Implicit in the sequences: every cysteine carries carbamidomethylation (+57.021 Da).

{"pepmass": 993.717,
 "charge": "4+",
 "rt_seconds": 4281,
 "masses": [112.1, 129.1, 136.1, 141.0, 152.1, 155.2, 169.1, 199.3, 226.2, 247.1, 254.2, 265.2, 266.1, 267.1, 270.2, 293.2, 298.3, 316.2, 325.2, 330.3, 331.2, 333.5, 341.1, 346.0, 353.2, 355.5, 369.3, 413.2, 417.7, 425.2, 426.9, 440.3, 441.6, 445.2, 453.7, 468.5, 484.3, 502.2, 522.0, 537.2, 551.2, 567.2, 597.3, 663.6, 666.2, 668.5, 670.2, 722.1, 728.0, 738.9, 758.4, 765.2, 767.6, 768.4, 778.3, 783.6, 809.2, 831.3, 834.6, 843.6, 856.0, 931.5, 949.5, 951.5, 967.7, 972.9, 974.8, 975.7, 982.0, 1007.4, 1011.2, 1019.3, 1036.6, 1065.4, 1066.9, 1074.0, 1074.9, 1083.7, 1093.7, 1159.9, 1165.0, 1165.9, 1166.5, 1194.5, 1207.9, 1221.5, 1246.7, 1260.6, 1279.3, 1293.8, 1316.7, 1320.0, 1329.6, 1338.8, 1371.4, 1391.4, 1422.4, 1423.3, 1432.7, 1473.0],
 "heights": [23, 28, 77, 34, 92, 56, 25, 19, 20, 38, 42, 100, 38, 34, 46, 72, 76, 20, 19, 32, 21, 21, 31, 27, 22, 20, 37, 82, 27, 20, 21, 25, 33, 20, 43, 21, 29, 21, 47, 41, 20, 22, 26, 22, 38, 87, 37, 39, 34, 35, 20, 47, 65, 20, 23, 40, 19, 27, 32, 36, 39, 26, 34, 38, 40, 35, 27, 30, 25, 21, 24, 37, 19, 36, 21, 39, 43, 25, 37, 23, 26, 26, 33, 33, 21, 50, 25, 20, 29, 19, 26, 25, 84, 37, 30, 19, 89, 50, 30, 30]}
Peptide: EYAPAEDPGVVSVSEIYQ(deam)YYKEHGYETVVMGASFR, 70%
Explained peaks:
- 136.1: Imm-Y
- 265.2: a2
- 293.2: b2
- 537.2: y5
- 668.5: y6
- 758.4: b7-18
- 767.6: y7
- 967.7: y9
- 982.0: y25^3
- 1019.3: y17^2
- 1083.7: y18^2
- 1165.0: y19^2 or b31^3
- 1316.7: y12
- 1329.6: y22^2

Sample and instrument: The material is from Escherichia coli. Sample conditions: material: cell pellet; medium: Mueller-Hinton II broth; time: overnight culture. The enzyme used for digestion was trypsin. The instrument was Orbitrap Fusion Lumos, and the fragmentation method was HCD. MS2 resolution: low (0.5 m/z tolerance).